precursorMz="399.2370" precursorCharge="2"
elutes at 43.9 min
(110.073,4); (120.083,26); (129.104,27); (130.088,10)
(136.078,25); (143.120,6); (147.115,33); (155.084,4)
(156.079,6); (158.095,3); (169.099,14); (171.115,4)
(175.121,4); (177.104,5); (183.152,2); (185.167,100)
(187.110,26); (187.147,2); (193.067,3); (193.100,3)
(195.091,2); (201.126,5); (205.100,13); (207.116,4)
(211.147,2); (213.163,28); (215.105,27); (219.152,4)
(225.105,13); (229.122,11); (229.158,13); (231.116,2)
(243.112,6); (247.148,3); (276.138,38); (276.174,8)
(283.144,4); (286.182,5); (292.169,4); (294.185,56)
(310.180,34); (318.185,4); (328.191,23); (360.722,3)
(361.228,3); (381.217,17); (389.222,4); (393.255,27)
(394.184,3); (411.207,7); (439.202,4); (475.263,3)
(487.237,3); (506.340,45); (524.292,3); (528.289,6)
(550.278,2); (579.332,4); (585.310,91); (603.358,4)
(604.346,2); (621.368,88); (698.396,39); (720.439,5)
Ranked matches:
  VLGFAYK [confident, 99%]
Mods: none
Molecular formula: C40H60N8O9
Precursor mass error: +13.9 ppm
Matched intensity: 53%
Bonds covered: 6 of 6
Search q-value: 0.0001
Stretches of unproven order: none
Peaks accounted for:
y1: 147.12
y2: 310.18
y3: 381.22
y4: 528.29
y5: 585.31
y6: 698.40
b2: 213.16
y1-18: 129.10
y1-17: 130.09
y2-18: 292.17
a2: 185.17
internal LG-28: 143.12
internal LG: 171.12
internal GF-28: 177.10
internal GF: 205.10
internal GFA: 276.14
internal LGF: 318.19
internal LGFA: 389.22
internal GFAY: 439.20
imm. F: 120.08
imm. Y: 136.08

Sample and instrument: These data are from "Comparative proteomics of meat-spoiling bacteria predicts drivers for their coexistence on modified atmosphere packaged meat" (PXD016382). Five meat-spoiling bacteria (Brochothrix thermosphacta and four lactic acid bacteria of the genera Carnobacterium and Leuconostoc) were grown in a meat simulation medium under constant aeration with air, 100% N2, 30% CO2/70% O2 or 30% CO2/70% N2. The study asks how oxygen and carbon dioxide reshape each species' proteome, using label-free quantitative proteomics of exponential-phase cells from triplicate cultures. Conditions of this sample: material: bacterial cells; medium: meat simulation medium; time: exponential growth phase. The protease used was trypsin. MS/MS on Q Exactive HF-X, fragmentation by HCD.